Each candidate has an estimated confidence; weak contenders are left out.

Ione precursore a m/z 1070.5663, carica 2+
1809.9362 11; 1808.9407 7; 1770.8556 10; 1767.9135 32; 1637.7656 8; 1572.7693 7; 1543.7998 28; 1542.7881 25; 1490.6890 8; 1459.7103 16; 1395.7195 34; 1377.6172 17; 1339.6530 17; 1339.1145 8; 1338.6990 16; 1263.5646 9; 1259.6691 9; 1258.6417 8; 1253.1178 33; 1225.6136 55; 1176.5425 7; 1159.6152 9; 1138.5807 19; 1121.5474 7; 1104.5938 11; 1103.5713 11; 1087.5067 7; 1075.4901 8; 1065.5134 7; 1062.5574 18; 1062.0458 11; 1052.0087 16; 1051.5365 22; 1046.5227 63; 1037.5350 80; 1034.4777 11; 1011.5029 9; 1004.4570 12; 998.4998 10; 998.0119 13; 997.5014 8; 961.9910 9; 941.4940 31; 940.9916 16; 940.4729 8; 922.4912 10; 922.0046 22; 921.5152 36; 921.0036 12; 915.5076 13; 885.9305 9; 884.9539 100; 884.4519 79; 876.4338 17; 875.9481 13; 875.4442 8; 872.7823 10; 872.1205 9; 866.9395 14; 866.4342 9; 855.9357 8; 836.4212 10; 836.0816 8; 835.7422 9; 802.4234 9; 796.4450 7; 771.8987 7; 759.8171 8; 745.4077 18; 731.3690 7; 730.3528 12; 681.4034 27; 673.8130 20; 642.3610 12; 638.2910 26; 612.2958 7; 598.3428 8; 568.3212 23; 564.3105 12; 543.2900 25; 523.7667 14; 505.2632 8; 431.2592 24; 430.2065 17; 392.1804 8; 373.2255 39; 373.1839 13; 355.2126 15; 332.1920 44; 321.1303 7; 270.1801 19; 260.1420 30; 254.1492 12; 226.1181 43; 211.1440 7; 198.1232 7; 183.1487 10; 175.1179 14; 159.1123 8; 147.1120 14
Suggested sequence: MKLPQFGISTPGSDLHVNAK
Chance of being right: 99%
Molecular formula: C95H154N26O28S; Calculated mass: 2139.1147 Da; Matched intensity: 58%; Backbone bonds with an ion: 15 of 19; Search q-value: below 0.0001; Taxon: Homo sapiens; Neutral mass: 2139.118 Da; Residues the ladder does not order: M1-K2, P4-Q5, G12-D14
Peak labels:
mz,ion
147.1120,y(1)
183.1487,int(LP-CO)
198.1232,int(PQ-CO)
211.1440,int(LP)
226.1181,int(PQ)
260.1420,b(2)
332.1920,y(3)
355.2126,b(3)-H2O
373.1839,int(PQF)
373.2255,b(3)
430.2065,int(PQFG)
431.2592,y(4)
543.2900,b(10)-H2O(2+)
568.3212,y(5)
598.3428,b(5)
681.4034,y(6)
745.4077,b(6)
771.8987,y(15)(2+)
802.4234,b(7)
866.4342,y(8)-NH3
875.4442,y(17)-H2O(2+)
875.9481,y(17)-NH3(2+)
884.4519,y(17)(2+)
884.9539,y(17)(2+) 13C
915.5076,b(8)
940.4729,y(9)
940.9916,y(18)(2+)
941.4940,y(18)(2+) 13C
961.9910,b(18)(2+)
997.5014,b(19)(2+)
998.0119,b(19)(2+) 13C
1037.5350,y(10)
1062.0458,precursor-NH3(2+)
1121.5474,y(11)-NH3
1138.5807,y(11)
1225.6136,y(12)
1338.6990,y(13)
1395.7195,y(14)
1459.7103,b(14)
1542.7881,y(15)
1543.7998,y(15) 13C
1767.9135,y(17)
1808.9407,b(17)
1809.9362,b(17) 13C

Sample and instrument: The study's record names Homo sapiens and Mus musculus. Protease for the digest: trypsin. Instrument of acquisition: Q Exactive.